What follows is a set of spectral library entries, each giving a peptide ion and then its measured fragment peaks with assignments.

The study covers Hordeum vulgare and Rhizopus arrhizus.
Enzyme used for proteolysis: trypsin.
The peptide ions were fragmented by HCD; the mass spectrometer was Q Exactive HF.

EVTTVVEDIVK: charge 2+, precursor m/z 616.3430
86.097 569 imm. L/I; 102.055 75 a1; 110.071 77
124.202 77; 129.102 150 y1-H2O; 130.086 135 y1-NH3
147.112 138 y1; 173.129 191; 183.113 282
185.092 130; 187.714 75; 199.073 99
201.124 999 a2; 211.108 127 b2-H2O; 211.406 264
212.388 62; 229.118 293 b2; 246.179 136 y2
264.136 80; 302.301 177; 312.155 143 b3-H2O
337.791 69; 344.144 159 int(VED); 359.265 121 y3
377.182 213; 395.191 222; 413.202 73 b4-H2O
418.210 76; 457.227 165 int(VEDI); 474.289 98 y4
569.384 87; 570.568 97; 603.337 132 y5
612.824 69; 702.398 569 y6; 801.464 275 y7
827.436 97; 903.508 76; 940.537 106
1003.557 217 y9
Estimated probability: 0.99

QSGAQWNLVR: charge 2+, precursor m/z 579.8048
83.061 375; 84.045 647 imm. Q-NH3; 84.081 233
86.097 913 imm. L/I; 101.071 871 a1; 110.072 155
120.005 123; 120.081 384; 126.054 129
129.103 194; 136.075 287; 147.113 146
170.093 236; 171.077 189; 171.149 262
175.119 693 y1; 188.104 167 a2; 198.087 312 b2-H2O
199.144 158; 209.406 999; 235.466 149
274.187 142 y2; 299.135 164; 301.944 408
327.128 242 b4-NH3; 351.171 135; 387.271 327 y3
501.315 313 y4; 504.639 144; 533.765 148
641.256 159; 687.394 572 y5; 798.432 297 y6-NH3
815.461 297; 879.114 151; 943.510 404 y8
Estimated probability: 0.99

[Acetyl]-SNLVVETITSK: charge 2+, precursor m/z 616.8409
86.097 290 imm. L/I; 86.379 29; 86.384 23
87.056 187 imm. N; 112.039 436; 120.081 31
129.102 54 y1-H2O; 130.050 77 b1; 130.087 40 y1-NH3
135.389 18; 147.113 81 y1; 171.149 19 int(VV-CO)
183.114 32; 184.072 69; 185.165 34 int(LV-CO)
187.108 43; 187.143 34 int(TI-CO); 199.144 41 int(VV)
200.139 106 int(NL-CO); 208.071 40; 213.160 20 int(LV)
215.140 34 int(TI); 226.082 999 b2-H2O; 226.108 35
228.135 26 int(NL); 229.118 48 int(VE); 234.145 112 y2
244.093 509 b2; 260.781 22; 275.757 21
279.902 20; 282.181 49; 294.142 24
302.312 92; 311.171 38; 312.155 126 int(VET-H2O)
327.205 23 int(NLV); 329.181 451 a3; 330.168 70 int(VET)
335.192 341 y3; 357.176 730 b3; 397.243 27
409.203 22; 411.223 205; 425.238 49
427.221 37; 429.234 55 int(VVET); 443.254 35
448.276 93 y4; 456.244 158 b4; 523.476 24
524.309 41; 526.289 27; 531.191 29
549.323 146 y5; 550.319 27; 555.308 27 b5
660.357 55 y6-H2O; 678.370 183 y6; 759.422 34 y7-H2O
777.435 699 y7; 876.503 429 y8; 960.320 24
989.582 31 y9
Estimated probability: 0.99

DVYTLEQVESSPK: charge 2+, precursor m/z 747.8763
120.080 132; 128.280 115; 136.076 999 imm. Y
187.108 527 a2; 209.967 707; 215.103 278 b2
215.138 131 int(TL); 216.099 322; 244.166 252 y2
247.108 142; 291.804 124; 302.304 383
331.124 189; 418.228 197 y4; 547.272 160 y5
712.449 129; 774.392 163 y7; 903.443 426 y8
937.397 340; 1016.512 185 y9; 1050.483 179
1117.572 302 y10; 1280.632 148 y11
Estimated probability: 0.90